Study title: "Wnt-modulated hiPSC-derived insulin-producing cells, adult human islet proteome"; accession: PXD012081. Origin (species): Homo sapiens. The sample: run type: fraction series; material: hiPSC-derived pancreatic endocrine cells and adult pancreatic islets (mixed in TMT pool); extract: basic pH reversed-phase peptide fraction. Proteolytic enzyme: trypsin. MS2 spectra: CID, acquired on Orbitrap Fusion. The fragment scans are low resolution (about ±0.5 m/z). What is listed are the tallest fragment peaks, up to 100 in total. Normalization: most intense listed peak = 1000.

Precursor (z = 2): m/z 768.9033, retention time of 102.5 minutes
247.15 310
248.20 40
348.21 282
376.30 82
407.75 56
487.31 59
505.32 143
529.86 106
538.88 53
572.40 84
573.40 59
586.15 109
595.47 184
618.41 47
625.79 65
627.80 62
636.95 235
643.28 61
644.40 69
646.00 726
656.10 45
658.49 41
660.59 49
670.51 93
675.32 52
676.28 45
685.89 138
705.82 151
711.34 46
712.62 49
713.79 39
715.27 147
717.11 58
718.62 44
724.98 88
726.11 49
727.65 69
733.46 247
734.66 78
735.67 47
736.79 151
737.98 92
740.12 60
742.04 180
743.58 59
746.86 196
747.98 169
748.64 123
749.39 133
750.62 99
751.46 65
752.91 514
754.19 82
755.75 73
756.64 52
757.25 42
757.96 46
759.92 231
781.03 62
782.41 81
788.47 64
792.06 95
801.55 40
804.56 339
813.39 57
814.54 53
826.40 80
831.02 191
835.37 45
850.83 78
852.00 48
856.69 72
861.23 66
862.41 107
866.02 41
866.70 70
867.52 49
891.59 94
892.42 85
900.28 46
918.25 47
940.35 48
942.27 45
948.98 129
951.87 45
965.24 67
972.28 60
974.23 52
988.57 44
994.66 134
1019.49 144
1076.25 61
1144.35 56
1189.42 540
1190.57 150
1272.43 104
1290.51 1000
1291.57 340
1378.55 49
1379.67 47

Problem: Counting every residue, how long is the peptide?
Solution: Length: 14 residues.

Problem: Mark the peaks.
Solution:
ion	m/z
y2 +PM	247.15
y3 +T	348.21
b9	1019.49
b11 +GI	1189.42
b12 +T	1290.51
y7-H2O	658.49
b5-H2O or y8-H2O	715.27
b5 or y8	733.46
y9 or b6	804.56
precursor-H2O 2+	759.92
b11 13C	1190.57
b12 13C	1291.57

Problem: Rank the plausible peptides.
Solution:
1) (tmt)-SVGM(ox)IAGGTGITPM [almost certain, 99%]

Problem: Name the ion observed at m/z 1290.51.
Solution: At m/z 1290.51: b12, corresponding to the first 12 residues (SVGMIAGGTGIT), charge 1+.